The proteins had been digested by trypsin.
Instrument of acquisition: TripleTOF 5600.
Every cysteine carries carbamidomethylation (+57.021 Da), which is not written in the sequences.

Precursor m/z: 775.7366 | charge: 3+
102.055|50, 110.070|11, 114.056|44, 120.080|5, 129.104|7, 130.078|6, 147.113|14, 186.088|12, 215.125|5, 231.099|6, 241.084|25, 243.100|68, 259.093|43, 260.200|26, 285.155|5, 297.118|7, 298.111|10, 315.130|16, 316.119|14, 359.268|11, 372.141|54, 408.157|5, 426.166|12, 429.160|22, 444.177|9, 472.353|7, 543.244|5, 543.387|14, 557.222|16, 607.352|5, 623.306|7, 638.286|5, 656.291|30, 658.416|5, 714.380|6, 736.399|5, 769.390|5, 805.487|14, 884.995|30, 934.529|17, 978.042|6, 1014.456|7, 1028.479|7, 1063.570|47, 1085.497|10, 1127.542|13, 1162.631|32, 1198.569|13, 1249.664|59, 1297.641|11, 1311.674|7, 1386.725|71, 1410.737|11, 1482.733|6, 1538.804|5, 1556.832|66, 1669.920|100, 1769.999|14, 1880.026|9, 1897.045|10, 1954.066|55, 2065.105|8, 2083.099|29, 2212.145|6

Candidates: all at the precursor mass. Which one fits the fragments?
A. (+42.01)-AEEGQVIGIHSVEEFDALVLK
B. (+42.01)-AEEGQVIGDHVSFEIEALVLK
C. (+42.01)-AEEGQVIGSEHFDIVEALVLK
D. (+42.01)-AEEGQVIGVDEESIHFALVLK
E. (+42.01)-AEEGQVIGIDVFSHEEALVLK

A = (+42.01)-AEEGQVIGIHSVEEFDALVLK.

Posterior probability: 0.99
Matched peaks:
mz,ion
102.055,immonium E
110.070,immonium H
114.056,b1
120.080,immonium F
129.104,y1-H2O
147.113,y1
186.088,int. GQ
231.099,int. EE-CO
241.084,int. EE-H2O
243.100,b2
259.093,int. EE
260.200,y2
285.155,int. GQV
297.118,int. EGQ-H2O
315.130,int. EGQ
359.268,y3
372.141,b3
429.160,b4
472.353,y4
543.387,y5
557.222,b5
623.306,b12-NH3(2+)
638.286,b6-H2O
656.291,b6
658.416,y6
805.487,y7
884.995,y16(2+)
934.529,y8
1063.570,y9
1162.631,y10
1249.664,y11
1386.725,y12
1538.804,y14-H2O
1556.832,y14
1669.920,y15
1880.026,y17-NH3
1897.045,y17
1954.066,y18
2065.105,y19-H2O
2083.099,y19
2212.145,y20